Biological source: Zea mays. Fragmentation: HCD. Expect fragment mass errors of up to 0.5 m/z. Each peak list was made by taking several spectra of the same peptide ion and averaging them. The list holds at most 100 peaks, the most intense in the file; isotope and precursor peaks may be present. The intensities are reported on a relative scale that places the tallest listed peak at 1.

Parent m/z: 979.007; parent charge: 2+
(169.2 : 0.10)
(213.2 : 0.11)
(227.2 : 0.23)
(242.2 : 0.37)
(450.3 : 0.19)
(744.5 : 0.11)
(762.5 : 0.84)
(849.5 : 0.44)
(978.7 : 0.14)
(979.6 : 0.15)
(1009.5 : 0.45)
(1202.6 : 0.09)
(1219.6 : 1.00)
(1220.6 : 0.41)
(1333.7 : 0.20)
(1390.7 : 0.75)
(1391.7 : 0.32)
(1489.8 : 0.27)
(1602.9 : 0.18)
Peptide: QLILVGNPIC(+57.02)SPGTGSSEK, near certain, 99%
Mods: carbamidomethylation on C10
Monoisotopic mass: 1955.9986 Da
Cleavages seen: 10 of 18
Residues whose order the peaks leave open: Q1-L2, P8-I9, P12-G15, S16-K19
Annotation:
ion	m/z
y12	1219.6
y8	762.5
y14	1390.7
y10	1009.5
y9	849.5
y12 M+1	1220.6
b2	242.2
y14 M+1	1391.7
y15	1489.8
y13	1333.7
y4	450.3
y16	1602.9
y8-H2O	744.5
y12-NH3	1202.6